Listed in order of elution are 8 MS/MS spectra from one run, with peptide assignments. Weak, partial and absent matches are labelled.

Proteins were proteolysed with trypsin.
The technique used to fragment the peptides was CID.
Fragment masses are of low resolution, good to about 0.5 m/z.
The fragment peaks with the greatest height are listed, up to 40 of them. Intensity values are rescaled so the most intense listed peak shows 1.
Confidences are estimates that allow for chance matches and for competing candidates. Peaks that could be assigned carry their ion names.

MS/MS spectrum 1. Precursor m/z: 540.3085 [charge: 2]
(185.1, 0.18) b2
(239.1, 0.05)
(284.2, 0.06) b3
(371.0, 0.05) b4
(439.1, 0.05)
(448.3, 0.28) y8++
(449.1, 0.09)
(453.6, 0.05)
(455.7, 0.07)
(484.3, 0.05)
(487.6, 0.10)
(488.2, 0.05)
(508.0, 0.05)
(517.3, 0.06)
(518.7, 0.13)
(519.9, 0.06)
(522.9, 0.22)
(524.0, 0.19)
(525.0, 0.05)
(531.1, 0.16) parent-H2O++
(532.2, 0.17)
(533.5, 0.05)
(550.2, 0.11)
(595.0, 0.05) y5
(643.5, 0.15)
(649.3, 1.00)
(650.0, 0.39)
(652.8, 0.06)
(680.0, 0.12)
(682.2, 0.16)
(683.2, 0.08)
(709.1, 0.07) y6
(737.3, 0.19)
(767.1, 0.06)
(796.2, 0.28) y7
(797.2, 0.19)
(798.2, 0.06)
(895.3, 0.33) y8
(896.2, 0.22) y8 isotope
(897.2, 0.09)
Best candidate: LAVSNATYIK
ID confidence: confident, 99%
Monoisotopic mass: 1078.6023 Da
Explained intensity: 29%
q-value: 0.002

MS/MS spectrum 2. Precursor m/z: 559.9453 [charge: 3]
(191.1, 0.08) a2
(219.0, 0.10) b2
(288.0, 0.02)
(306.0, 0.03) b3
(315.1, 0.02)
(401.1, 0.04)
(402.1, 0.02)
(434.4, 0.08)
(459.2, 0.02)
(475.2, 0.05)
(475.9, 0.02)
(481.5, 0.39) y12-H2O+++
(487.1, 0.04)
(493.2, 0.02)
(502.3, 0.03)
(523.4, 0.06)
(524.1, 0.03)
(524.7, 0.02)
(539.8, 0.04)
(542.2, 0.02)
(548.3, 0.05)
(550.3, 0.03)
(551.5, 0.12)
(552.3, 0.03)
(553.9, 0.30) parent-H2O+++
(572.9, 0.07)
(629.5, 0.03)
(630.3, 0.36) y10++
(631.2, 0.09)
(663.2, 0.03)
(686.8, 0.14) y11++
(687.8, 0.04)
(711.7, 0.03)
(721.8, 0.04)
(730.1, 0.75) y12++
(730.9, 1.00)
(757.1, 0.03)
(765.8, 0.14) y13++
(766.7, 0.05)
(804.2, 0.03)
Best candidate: FASINVENVEEN[Deamidated]RR
ID confidence: likely, 80%
Alternatives: FASINVEN[Deamidated]VEENRR - unlikely, 5%; FASIN[Deamidated]VENVEENRR - unlikely, 5%
The site of the modification is ambiguous.

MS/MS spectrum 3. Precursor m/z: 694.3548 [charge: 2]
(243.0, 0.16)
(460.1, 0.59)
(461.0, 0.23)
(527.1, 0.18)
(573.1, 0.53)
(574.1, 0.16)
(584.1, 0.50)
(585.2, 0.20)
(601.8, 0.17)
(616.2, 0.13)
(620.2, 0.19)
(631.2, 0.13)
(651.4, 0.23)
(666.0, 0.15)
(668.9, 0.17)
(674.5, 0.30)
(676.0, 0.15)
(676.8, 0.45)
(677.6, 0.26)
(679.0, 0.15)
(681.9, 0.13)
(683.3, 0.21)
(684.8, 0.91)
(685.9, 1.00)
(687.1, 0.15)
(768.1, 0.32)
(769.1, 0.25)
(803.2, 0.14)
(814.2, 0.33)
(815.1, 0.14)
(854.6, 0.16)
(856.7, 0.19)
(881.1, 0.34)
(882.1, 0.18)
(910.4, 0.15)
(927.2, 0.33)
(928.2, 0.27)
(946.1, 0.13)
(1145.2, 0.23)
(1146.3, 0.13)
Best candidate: unidentified

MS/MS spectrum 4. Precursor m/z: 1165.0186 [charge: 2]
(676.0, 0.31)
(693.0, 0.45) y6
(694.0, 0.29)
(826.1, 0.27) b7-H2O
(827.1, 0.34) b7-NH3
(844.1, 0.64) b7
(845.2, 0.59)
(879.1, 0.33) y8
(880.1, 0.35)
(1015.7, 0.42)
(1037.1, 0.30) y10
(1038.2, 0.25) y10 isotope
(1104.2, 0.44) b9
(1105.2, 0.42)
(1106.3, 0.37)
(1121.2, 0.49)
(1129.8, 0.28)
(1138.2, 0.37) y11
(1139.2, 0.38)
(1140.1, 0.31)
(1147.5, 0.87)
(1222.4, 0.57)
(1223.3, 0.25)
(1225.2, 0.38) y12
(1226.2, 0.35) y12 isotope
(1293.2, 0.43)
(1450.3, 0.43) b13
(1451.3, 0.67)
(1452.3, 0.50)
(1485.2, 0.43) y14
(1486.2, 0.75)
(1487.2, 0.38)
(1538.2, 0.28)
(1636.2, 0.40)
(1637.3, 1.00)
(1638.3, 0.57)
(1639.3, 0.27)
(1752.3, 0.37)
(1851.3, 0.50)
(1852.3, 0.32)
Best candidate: WLATDKEPYSTSASVDVDC[Carbamidomethyl]NA
ID confidence: probable, 90%
Monoisotopic mass: 2328.0216 Da
Explained intensity: 29%
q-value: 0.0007

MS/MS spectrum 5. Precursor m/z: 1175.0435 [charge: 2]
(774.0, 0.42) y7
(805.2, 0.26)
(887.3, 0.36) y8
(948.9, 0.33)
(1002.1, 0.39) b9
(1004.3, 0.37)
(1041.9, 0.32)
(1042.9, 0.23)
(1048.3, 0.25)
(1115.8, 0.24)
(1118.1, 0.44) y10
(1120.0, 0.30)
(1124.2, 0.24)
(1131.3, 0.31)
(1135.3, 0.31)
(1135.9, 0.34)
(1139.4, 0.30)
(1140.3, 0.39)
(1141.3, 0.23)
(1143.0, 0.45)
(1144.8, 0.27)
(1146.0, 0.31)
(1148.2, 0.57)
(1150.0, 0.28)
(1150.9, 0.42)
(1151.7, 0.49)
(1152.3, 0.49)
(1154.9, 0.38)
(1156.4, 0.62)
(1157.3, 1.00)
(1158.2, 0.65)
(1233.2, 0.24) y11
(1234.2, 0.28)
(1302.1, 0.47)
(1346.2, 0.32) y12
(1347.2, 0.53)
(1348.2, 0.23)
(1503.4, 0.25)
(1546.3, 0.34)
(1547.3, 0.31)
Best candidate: LC[Carbamidomethyl]DQISDAVLDAC[Carbamidomethyl]LAQDPESK as its M+1 isotope
ID confidence: possible, 50%
Alternatives: other - possible, 50%

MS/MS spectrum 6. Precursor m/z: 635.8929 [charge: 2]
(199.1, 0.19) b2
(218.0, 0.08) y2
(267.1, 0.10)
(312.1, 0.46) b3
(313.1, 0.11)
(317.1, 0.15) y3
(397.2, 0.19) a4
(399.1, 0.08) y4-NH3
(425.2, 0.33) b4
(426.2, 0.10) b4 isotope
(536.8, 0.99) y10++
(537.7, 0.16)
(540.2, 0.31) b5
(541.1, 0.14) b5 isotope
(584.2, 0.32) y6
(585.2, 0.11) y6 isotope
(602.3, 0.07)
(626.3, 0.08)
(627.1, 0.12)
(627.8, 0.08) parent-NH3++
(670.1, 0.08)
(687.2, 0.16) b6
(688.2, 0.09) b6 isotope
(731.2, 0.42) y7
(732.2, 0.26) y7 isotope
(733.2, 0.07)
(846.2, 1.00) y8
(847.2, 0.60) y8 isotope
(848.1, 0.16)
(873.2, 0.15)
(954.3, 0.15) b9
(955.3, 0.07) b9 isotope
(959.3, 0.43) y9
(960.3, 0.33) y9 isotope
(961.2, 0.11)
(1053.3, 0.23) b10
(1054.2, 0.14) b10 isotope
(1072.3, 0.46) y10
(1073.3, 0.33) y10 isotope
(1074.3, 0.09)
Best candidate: VVLLDFPAVVAK
ID confidence: confident, 99%
Monoisotopic mass: 1269.7697 Da
Explained intensity: 86%
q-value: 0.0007

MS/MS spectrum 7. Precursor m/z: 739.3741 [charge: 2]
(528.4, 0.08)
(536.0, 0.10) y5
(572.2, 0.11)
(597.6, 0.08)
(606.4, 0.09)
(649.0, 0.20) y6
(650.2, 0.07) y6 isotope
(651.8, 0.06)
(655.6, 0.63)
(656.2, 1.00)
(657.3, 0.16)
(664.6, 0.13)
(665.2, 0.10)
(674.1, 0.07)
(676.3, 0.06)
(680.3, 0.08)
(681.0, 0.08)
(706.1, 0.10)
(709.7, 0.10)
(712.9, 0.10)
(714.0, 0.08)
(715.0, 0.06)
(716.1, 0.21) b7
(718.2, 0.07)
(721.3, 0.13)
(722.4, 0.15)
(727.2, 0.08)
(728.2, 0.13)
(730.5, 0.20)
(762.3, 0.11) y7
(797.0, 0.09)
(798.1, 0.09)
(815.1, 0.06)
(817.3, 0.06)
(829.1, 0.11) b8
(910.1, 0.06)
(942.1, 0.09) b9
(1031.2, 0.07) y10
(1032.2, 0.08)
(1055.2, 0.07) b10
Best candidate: NM[Oxidation]ANPTALLLSSVM
ID confidence: unlikely, 35%
Alternatives: other - likely, 65%

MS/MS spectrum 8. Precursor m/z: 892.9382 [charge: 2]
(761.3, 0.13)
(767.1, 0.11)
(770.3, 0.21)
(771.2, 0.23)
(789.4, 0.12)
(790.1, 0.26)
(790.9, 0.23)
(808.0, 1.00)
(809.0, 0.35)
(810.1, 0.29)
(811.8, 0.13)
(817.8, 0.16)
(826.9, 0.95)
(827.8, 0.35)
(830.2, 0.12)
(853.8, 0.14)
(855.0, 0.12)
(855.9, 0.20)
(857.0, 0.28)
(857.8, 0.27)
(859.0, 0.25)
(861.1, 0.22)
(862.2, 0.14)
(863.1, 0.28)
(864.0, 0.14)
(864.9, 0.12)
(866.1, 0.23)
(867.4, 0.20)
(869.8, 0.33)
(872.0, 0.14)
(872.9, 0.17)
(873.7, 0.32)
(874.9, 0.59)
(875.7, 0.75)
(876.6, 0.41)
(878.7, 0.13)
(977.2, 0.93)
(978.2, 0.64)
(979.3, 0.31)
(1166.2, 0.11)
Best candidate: unidentified